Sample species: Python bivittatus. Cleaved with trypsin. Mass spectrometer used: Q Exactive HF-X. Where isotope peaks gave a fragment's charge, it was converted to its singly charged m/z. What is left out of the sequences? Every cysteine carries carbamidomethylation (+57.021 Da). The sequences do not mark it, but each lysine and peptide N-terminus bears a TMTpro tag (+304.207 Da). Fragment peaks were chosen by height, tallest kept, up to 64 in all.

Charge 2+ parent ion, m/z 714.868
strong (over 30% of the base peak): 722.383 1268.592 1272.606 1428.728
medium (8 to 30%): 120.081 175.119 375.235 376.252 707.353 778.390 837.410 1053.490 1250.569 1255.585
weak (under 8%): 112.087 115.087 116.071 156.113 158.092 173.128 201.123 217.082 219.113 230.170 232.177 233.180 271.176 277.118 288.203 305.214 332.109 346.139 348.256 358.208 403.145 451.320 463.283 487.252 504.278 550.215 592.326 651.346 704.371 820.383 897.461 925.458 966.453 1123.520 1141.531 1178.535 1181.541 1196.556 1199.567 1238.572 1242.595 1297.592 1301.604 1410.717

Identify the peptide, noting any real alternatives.
ASEDAFESLR, confident

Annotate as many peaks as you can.
112.087 = imm R-NH3 | 120.081 = imm F | 158.092 = y(1)-NH3 | 175.119 = y(1) | 271.176 = y(2)-NH3 | 288.203 = y(2) | 305.214 = cleaved tag | 332.109 = int(SED) | 348.256 = a(1) | 358.208 = y(3)-NH3 | 375.235 = y(3) | 376.252 = b(1) | 403.145 = int(SEDA) | 463.283 = b(2) | 487.252 = y(4)-NH3 | 504.278 = y(4) | 592.326 = b(3) | 651.346 = y(5) | 704.371 = y(6)-H2O | 707.353 = b(4) | 722.383 = y(6) | 778.390 = b(5) | 820.383 = y(7)-NH3 | 837.410 = y(7) | 897.461 = a(6) | 925.458 = b(6) | 966.453 = y(8) | 1053.490 = y(9) | 1123.520 = b(8)-H2O | 1141.531 = b(8) | 1428.728 = parent

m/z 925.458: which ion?
For m/z 925.458, the assignment is b(6): the first 6 residues (ASEDAF), charge 1+.

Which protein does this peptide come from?
Elongin-B (ELOB, A0A9F2NHE2), residues 81 to 90.

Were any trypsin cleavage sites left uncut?
Missed sites: 0.

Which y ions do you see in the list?
y1, y2, y3, y4, y5, y6, y7, y8 and y9.